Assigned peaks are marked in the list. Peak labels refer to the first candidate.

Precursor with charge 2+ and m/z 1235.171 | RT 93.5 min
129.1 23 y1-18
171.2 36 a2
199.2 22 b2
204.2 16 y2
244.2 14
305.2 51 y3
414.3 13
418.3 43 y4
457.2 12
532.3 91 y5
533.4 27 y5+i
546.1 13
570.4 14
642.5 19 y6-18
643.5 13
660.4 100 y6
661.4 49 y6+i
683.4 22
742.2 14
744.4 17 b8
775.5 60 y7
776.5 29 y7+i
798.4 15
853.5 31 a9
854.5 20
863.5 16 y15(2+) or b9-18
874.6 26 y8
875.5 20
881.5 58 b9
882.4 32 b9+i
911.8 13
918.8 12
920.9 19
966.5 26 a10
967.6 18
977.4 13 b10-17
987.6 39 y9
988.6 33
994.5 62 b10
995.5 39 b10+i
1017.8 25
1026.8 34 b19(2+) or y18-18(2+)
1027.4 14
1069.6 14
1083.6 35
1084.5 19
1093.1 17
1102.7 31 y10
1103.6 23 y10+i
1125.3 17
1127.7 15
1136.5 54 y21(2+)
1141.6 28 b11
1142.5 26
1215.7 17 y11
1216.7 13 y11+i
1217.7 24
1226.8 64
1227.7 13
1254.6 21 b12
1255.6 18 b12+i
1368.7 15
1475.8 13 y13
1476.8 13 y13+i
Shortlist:
1. VVSGGTENHLFLLDLVDKNLTGK: 0.99
Matched intensity: 68%; Backbone bonds with an ion: 15 of 22; Neutral mass: 2468.327 Da; Stretches of unproven order: S3-N8, G22-K23

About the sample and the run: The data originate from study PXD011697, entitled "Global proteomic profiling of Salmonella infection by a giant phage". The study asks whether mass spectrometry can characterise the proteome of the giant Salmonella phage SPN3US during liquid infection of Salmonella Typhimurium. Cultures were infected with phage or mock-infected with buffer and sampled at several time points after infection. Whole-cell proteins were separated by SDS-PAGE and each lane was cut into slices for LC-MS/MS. Sample details: organism: Salmonella enterica serovar Typhimurium; material: cells; medium: M9CA medium with glucose. Proteins were cut into peptides with trypsin. Instrument for these spectra: Orbitrap Fusion Lumos. Expect fragment mass errors of up to 0.5 m/z.